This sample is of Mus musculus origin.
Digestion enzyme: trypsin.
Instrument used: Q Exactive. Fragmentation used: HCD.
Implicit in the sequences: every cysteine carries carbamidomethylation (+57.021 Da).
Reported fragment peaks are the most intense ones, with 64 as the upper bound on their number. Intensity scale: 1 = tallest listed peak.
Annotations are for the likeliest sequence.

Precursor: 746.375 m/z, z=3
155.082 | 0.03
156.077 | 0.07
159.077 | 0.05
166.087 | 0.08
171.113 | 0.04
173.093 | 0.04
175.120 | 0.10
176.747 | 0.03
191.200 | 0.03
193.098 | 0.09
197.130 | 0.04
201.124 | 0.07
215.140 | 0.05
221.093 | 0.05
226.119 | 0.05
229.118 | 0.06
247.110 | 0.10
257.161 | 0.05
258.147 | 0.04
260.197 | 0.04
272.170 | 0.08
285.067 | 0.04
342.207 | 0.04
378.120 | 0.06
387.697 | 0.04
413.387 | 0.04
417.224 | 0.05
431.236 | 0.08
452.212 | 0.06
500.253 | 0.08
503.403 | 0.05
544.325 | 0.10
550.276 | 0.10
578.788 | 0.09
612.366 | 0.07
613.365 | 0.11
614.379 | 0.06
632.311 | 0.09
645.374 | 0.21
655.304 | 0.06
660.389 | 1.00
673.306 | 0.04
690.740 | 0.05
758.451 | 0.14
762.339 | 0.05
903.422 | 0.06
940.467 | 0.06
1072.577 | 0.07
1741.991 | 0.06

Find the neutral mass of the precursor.
Take the m/z, subtract 1.00728, multiply what remains by 3, and you get 2236.103 Da.

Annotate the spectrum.
175.12,y1
431.24,y3
544.33,y4
645.37,y5
758.45,y6
1072.58,y9
247.11,b2
417.22,b4
903.42,b8
500.25,b5-18

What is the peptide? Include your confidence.
VM[+15.9949]VATQQEMMDAQLTLQQR
Est. probability: 90%